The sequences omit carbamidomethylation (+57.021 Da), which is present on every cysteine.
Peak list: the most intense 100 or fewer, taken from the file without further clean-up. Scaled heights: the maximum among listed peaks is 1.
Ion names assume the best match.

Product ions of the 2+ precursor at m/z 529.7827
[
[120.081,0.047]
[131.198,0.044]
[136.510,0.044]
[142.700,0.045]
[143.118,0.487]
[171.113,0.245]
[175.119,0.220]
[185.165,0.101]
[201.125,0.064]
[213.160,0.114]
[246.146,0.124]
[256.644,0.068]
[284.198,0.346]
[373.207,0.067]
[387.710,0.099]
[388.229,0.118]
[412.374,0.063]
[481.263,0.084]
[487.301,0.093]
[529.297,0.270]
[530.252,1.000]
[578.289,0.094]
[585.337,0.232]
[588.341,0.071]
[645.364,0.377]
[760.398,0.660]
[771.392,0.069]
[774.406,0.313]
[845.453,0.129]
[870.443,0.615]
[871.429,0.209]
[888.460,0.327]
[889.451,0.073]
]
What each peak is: 143.12 (a2), 171.11 (b2), 175.12 (y1), 201.13 (internal TV), 388.23 (y3), 487.30 (y4), 588.34 (y5), 645.36 (y6), 760.40 (y7), 870.44 (y8-H2O), 871.43 (y8-NH3), 888.46 (y8)
Best hit: GIQDGTVNVR, probability 99%
Mods: none | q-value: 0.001 | Measured neutral mass: 1057.551 Da | Residues the ladder does not order: G1-I2, N8-V9

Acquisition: Species listed for the study: Spodoptera frugiperda and Trichoplusia ni. Sample conditions: strain: High Five; material: cells; extract: tryptic peptides, high pH reversed-phase prefractionated; method: MaxQuant Andromeda peak list, HCD FTMS. The digestion used trypsin. Processing: isotope clusters collapsed and converted to charge 1; other peaks left as measured.